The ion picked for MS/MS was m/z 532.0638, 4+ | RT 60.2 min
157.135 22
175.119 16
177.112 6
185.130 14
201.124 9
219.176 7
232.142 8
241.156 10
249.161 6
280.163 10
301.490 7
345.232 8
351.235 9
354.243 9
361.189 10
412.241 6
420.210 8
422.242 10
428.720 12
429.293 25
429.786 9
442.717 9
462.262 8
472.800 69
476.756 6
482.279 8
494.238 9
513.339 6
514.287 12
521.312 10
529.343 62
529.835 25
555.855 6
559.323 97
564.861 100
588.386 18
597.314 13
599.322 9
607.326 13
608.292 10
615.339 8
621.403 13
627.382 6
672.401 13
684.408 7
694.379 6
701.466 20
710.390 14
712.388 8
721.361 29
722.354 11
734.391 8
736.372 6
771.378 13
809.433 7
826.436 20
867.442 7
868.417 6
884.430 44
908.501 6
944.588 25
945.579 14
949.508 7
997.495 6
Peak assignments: 157.135 -> a2, 175.119 -> y1, 185.130 -> b2, 201.124 -> internal-LS, 232.142 -> y2, 351.235 -> y6++, 361.189 -> b7++, 442.717 -> b8++, 472.800 -> y9++, 494.238 -> b5, 529.343 -> y10++, 555.855 -> y11-H2O++, 564.861 -> y11++, 588.386 -> y5, 607.326 -> b6, 621.403 -> y12++, 701.466 -> y6, 721.361 -> b7, 884.430 -> b8, 944.588 -> y9, 997.495 -> b9
Top candidate: LAGHDINYLALSGVLSK(me2)IGR (0.85) or anything else (0.15)
PTMs: dimethylation on K17
Calculated monoisotopic mass: 2124.2055 Da
Precursor mass error: +9.7 ppm
Explained intensity: 50%
Bonds covered: 12 of 19
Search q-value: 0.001
Protein match: Alpha-methylacyl-CoA racemase (AMACR, Q9UHK6)
Protein positions: 119-138
Precursor neutral mass: 2124.226 Da
Stretches of unproven order: L1-A2, G3-D5, S12-V14, S16-I18

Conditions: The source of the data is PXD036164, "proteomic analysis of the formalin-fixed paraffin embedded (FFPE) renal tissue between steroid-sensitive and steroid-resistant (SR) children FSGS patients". The sample is from Homo sapiens. The digestion used trypsin. Acquisition details: instrument Q Exactive HF, fragmentation HCD.